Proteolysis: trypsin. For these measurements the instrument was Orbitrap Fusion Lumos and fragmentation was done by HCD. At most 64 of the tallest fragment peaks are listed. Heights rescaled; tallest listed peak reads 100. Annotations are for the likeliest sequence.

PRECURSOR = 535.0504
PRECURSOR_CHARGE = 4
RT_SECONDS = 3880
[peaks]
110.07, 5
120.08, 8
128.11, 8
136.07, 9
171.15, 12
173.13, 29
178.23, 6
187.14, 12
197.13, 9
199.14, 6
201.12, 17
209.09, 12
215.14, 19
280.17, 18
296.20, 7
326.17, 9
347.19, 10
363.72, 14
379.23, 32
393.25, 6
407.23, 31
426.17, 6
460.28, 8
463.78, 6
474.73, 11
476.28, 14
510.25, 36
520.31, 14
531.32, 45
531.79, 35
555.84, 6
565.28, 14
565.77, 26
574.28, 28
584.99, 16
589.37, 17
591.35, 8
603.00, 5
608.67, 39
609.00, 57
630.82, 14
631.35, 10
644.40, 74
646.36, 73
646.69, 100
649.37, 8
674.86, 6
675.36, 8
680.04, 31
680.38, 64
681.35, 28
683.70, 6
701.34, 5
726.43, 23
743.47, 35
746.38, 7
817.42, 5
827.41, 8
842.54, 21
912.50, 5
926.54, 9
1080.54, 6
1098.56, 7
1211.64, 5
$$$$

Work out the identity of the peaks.
ion	m/z
y4	476.28
y5 +L	589.37
y6 +H	726.43
y6++	363.72
y8 +SI	926.54
y8++	463.78
y10++ +IA	555.84
y17+++	584.99
y18+++ +A	608.67
y19+++ +L	646.36
y20+++ +T	680.04
b2 +VT	201.12
b10	912.50
b13 +DIA	1211.64
b3-H2O	296.20
a2	173.13
imm H	110.07
y18+++ isotope	609.00
y19+++ isotope	646.69
y20+++ isotope	680.38

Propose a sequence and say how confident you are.
VTLAADRGGADIASIHLVTTR [confident, 99%]
Further peaks fit a co-eluting peptide: EPVVLALAEK, charge 2, m/z 534.82; its peaks: b3 326.17, y4 460.28, y5 531.32, y6 644.40, y7 743.47, y8 842.54